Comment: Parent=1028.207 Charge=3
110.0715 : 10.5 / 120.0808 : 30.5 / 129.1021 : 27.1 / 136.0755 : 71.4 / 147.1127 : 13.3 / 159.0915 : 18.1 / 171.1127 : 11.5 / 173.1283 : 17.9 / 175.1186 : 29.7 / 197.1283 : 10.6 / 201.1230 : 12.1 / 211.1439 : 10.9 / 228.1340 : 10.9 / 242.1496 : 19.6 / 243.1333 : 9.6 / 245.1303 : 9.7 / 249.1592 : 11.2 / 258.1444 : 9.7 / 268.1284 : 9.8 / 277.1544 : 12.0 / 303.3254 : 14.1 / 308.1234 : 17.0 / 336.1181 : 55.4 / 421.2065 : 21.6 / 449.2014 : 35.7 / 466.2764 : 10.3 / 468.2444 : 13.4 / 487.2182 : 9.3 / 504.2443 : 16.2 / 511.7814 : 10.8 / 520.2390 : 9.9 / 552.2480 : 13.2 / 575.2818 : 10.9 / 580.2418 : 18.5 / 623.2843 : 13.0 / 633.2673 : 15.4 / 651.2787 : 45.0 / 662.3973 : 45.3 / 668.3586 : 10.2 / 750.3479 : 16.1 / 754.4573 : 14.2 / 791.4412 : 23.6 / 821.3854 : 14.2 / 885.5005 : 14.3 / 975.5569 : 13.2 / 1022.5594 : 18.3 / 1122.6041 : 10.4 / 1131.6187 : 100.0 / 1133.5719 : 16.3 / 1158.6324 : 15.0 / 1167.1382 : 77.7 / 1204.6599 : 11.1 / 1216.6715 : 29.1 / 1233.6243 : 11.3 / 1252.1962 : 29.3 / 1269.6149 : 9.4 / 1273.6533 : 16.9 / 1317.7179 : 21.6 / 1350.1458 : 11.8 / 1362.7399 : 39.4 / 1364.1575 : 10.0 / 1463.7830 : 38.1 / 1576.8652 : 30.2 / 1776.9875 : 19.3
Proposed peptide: N[+0.9840]GYLMAVAPTSSISILTGTTQAIEPVYKR, probability 0.95
Modified residues: deamidation on N1; Chemical formula: C137H224N34O44S; Calculated monoisotopic mass: 3081.6056 Da; Intensity explained: 74%
Annotation: 175.1186 -> y1 +R; 466.2764 -> y3 +YK; 662.3973 -> y5 +PV; 791.4412 -> y6 +E; 975.5569 -> y8 +AI; 1204.6599 -> y10 +TQ; 1362.7399 -> y12 +GT; 1463.7830 -> y13 +T; 1576.8652 -> y14 +L; 1776.9875 -> y16 +SI; 1131.6187 -> y21++; 1167.1382 -> y22++ +A; 1216.6715 -> y23++ +V; 1252.1962 -> y24++ +A; 1317.7179 -> y25++ +M; 336.1181 -> b3 +N[+0.9840]GY; 449.2014 -> b4 +L; 580.2418 -> b5 +M; 651.2787 -> b6 +A; 750.3479 -> b7 +V; 821.3854 -> b8 +A; 1122.6041 -> y21-H2O++; 1158.6324 -> y22-NH3++; 633.2673 -> b6-H2O; 308.1234 -> a3; 421.2065 -> a4; 552.2480 -> a5; 623.2843 -> a6; 171.1127 -> AV internal; 173.1283 -> SI-CO internal; 197.1283 -> PV internal; 201.1230 -> SI internal; 242.1496 -> AVA internal; 243.1333 -> IE internal; 245.1303 -> LM internal; 249.1592 -> YL-CO internal; 277.1544 -> YL internal; 136.0755 -> Y immonium

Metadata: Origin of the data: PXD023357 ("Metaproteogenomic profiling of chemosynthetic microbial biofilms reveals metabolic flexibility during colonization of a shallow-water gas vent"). Sample conditions: organism: microbial mat metagenome (Epsilon- and Gammaproteobacteria); material: filamentous microbial biofilm; setting: shallow-water marine gas vent, about 3 m depth; extract: total protein, Laemmli buffer and urea, in-gel trypsin digest; method: label-free nanoLC-MS/MS, C18, Q Exactive HF, data-dependent acquisition. Digestion enzyme: trypsin.